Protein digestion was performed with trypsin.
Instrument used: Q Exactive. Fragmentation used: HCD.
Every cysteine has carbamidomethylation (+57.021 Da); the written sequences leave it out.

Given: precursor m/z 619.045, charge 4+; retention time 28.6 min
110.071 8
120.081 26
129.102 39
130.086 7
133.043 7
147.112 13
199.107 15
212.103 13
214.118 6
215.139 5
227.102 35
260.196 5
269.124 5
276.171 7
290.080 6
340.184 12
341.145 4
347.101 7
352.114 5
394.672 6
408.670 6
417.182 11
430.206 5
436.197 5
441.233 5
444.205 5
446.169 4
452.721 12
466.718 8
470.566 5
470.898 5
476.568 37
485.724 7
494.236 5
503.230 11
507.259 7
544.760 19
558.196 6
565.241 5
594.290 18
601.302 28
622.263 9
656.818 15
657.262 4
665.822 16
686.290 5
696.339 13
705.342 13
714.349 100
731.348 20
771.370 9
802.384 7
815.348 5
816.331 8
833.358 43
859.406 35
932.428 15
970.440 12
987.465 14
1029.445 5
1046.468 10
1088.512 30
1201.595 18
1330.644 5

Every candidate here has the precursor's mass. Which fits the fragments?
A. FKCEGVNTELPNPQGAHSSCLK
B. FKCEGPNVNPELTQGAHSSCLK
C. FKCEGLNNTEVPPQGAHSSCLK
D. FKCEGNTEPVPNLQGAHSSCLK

(B)

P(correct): 0.99
Assignments: 110.071 [Imm-H]; 120.081 [Imm-F]; 129.102 [y1-H2O]; 130.086 [y1-NH3]; 133.043 [Imm-C(cam)]; 147.112 [y1]; 199.107 [internal PE-CO]; 212.103 [internal PN]; 214.118 [internal NV]; 215.139 [internal LT]; 227.102 [internal PE]; 260.196 [y2]; 269.124 [internal GPN]; 276.171 [b2]; 290.080 [internal CE]; 340.184 [internal PEL]; 341.145 [internal NPE]; 347.101 [internal CEG]; 408.670 [b7-NH3++]; 417.182 [b7++]; 430.206 [y8++]; 436.197 [b3]; 441.233 [internal PELT]; 466.718 [b8++]; 476.568 [y13+++]; 485.724 [y9-NH3++]; 494.236 [y9++]; 507.259 [y4]; 544.760 [y10++]; 565.241 [b4]; 594.290 [y5]; 601.302 [y11++]; 622.263 [b5]; 656.818 [y12-H2O++]; 665.822 [y12++]; 705.342 [y13-H2O++]; 714.349 [y13++]; 731.348 [y6]; 771.370 [y14++]; 802.384 [y7]; 815.348 [b7-H2O]; 816.331 [b7-NH3]; 833.358 [b7]; 859.406 [y8]; 932.428 [b8]; 970.440 [y9-NH3]; 987.465 [y9]; 1029.445 [b9-NH3]; 1046.468 [b9]; 1088.512 [y10]; 1201.595 [y11]; 1330.644 [y12]